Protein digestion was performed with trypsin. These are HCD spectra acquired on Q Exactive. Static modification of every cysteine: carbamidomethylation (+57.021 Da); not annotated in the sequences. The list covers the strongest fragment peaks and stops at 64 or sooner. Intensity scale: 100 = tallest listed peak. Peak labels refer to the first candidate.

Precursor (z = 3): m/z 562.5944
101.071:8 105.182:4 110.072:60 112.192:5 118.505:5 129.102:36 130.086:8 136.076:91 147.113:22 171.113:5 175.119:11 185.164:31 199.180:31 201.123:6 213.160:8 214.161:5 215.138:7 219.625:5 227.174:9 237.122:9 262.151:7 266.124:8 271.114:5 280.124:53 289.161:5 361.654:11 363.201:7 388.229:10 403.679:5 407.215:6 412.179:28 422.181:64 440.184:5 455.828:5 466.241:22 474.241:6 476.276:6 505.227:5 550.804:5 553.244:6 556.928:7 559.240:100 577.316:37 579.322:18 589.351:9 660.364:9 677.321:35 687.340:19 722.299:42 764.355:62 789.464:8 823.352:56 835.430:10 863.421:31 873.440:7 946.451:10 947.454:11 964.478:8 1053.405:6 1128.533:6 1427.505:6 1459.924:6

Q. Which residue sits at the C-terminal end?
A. Arginine, i.e. R.

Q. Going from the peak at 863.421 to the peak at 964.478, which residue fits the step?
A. That is a gap of 101.057, so it matches threonine (T) (residue mass 101.048).

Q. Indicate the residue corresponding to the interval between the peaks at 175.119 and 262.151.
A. The gap comes to 87.032. The residue that fits is serine (S), residue mass 87.032.

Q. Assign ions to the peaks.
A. [(559.24, "y4"), (136.08, "immonium Y"), (422.18, "y3"), (764.36, "b6"), (110.07, "immonium H"), (823.35, "y6"), (280.12, "y4^2"), (722.30, "y5"), (677.32, "b5"), (863.42, "b7"), (412.18, "y6^2"), (361.65, "y5^2"), (175.12, "y1"), (947.45, "b8-NH3"), (835.43, "a7"), (946.45, "b8-H2O"), (964.48, "b8"), (262.15, "y2"), (556.93, "p-NH3^3"), (201.12, "internal VT"), (271.11, "y4-H2O^2"), (505.23, "y8^2")]

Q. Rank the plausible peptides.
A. YRLEDSVTYHCSR
Confidence: 0.99

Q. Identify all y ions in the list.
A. y1, y2, y3, y4, y5, y6 and y8.

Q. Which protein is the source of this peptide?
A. Complement C2 (C2, F6YJW2), residues 683 to 695; number of other genes with the same peptide: 1.

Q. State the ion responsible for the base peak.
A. Ion: y4. m/z: 559.240. Corresponds to the last 4 residues (HCSR), charge 1+.

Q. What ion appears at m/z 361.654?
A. The peak at m/z 361.654 is y5^2: the last 5 residues (YHCSR), charge 2+.